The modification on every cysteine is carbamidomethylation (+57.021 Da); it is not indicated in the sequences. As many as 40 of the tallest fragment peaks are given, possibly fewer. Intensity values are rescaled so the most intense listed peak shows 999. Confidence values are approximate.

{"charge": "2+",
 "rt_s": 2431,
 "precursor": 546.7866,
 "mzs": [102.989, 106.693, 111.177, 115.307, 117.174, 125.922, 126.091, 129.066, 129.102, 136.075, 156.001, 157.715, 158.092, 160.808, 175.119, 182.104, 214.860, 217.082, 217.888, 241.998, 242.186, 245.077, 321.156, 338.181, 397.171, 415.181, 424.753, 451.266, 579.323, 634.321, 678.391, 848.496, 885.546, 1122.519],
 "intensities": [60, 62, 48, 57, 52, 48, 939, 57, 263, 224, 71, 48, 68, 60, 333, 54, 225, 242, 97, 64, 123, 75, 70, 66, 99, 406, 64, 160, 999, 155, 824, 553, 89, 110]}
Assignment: DEK[Acetyl]VQLYR
Assignment confidence: 99%
Next best: none
Modifications: acetylation on K3 | Elemental formula: C48H77N13O16 | Calculated monoisotopic mass: 1091.5611 Da | Share of listed intensity explained: 75% | Backbone bonds with an ion: 6 of 7 | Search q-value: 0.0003 | Protein: Cytochrome c oxidase subunit 4 isoform 1, mitochondrial (Cox4i1, P19783) | Protein's organism: Mus musculus | Neutral mass: 1091.559 Da
Fragment matches:
immonium K(ac)-NH3	126.091
immonium Y	136.075
y1-NH3	158.092
y1	175.119
a2	217.082
b2	245.077
y2-NH3	321.156
y2	338.181
b3-H2O	397.171
b3	415.181
y6^2	424.753
y3	451.266
y4	579.323
y5	678.391
y6	848.496

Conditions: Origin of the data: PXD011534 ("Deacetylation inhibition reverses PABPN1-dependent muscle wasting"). Sample organism: Mus musculus. Sample conditions: genotype: PABPN1 knockdown (shRNA); extract: acetyl-lysine peptide enrichment. The sample was digested using trypsin. MS/MS acquired on Q Exactive.